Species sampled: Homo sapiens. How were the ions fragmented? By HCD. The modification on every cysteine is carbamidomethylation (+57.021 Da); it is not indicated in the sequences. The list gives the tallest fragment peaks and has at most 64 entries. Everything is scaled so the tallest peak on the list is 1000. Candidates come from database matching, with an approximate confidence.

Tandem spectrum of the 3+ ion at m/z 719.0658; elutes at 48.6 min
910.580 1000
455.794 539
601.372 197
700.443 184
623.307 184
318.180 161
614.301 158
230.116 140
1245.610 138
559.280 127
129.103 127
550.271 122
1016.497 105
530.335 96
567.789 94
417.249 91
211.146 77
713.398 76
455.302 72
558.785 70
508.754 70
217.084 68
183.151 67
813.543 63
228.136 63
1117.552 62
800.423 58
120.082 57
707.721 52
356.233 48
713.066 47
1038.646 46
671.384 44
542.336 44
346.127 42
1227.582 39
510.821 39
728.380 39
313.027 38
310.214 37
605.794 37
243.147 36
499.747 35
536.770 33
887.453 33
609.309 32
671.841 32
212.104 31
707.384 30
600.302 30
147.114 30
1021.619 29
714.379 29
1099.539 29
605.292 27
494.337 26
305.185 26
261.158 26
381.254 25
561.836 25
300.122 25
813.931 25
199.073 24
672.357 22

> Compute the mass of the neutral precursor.
Applying (m/z − 1.00728) × 3 yields 2154.176 Da.

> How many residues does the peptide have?
Residues: 20.

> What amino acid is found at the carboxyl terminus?
Lysine, written K.

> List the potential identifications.
VKKVSEESETQPLVALVGNK
Confidence in the match: high

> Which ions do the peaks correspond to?
y1 (147.11); y2 (261.16); y3 (318.18); y4 (417.25); y5 (530.34); y6 (601.37); y7 (700.44); y9 (910.58); y9^2 (455.79); y10 (1038.65); y1-H2O (129.10); y2-H2O (243.15); y10-NH3 (1021.62); y11-NH3^2 (561.84); b2-NH3 (211.15); parent-H2O^3 (713.07); parent-NH3^3 (713.40); internal SE-H2O (199.07); internal TQ-H2O (212.10); internal SE (217.08); internal TQ (230.12); internal PLV (310.21); internal SEE (346.13); internal PLVA (381.25); internal PLVAL (494.34)

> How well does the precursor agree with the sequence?
Theory gives m/z 719.0705; the error is then -6.5 ppm.